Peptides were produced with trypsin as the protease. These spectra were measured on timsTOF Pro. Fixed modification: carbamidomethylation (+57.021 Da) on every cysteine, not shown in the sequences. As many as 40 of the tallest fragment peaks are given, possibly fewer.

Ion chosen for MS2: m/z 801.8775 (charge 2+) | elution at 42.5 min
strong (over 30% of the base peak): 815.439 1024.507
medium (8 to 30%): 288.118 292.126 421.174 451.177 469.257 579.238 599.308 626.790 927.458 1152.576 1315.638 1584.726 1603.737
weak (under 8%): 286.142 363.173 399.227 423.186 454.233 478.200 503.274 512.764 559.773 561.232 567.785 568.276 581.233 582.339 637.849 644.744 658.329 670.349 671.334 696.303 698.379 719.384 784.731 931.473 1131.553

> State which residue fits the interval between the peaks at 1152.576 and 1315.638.
Difference 163.062, in line with tyrosine (Y) (residue mass 163.063).

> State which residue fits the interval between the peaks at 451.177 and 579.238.
Difference 128.061, in line with glutamine (Q) (residue mass 128.059).

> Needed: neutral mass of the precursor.
1601.740 Da, i.e. (m/z − 1.00728) × 2.

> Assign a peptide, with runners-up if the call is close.
SAEYQPTEDLFFR
Confidence: very strong

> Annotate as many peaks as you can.
469.257	y3
582.339	y4
927.458	y7
1024.507	y8
512.764	y8(2+)
1152.576	y9
1315.638	y10
658.329	y10(2+)
288.118	b3
451.177	b4
579.238	b5
567.785	y9-H2O(2+)
568.276	y9-NH3(2+)
561.232	b5-H2O
423.186	a4
421.174	int(EYQ)

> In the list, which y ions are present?
y3, y4, y7, y8, y9 and y10.